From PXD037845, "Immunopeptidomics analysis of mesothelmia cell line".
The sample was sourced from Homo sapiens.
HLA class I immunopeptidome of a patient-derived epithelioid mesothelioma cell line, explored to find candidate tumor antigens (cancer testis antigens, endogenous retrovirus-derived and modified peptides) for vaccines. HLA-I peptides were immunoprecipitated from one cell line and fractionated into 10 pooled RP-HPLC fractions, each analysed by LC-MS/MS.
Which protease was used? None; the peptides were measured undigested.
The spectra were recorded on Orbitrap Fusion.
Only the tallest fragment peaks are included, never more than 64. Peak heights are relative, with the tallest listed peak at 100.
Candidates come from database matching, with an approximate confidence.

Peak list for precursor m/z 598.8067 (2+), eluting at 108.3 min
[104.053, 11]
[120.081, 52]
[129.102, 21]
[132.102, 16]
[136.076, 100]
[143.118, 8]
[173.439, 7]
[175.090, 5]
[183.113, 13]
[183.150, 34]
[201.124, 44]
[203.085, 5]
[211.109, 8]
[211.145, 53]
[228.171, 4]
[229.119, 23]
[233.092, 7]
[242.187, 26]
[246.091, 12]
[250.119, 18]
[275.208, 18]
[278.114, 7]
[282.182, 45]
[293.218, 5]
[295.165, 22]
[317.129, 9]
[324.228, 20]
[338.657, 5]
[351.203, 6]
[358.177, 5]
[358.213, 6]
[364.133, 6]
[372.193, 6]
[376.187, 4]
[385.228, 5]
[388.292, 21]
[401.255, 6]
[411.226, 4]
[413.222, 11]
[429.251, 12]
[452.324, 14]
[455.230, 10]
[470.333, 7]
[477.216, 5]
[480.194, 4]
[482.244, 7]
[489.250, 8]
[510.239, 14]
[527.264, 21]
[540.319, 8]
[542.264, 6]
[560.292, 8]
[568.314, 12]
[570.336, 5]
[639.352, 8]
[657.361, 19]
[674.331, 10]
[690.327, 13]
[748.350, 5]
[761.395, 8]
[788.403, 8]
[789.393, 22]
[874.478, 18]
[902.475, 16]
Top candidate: EVFPLAMNYL (prob. 0.99)
Modified residues: none | Monoisotopic mass: 1195.5947 Da | Precursor mass error: +3.4 ppm | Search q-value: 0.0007 | Stretches of unproven order: E1-V2, P4-A6
What each peak is: y1 at 132.102, y2 at 295.165, b2 at 229.119, b3 at 376.187, b6 at 657.361, b7 at 788.403, b2-H2O at 211.109, b3-H2O at 358.177, b4-H2O at 455.230, b5-H2O at 568.314, b6-H2O at 639.352, a2 at 201.124, internal PLA at 282.182, internal AMN at 317.129, internal FPL at 358.213, internal PLAM at 413.222, internal FPLA at 429.251, internal AMNY at 480.194, internal PLAMN at 527.264, internal PLAMNY at 690.327, immonium M at 104.053, immonium F at 120.081, immonium Y at 136.076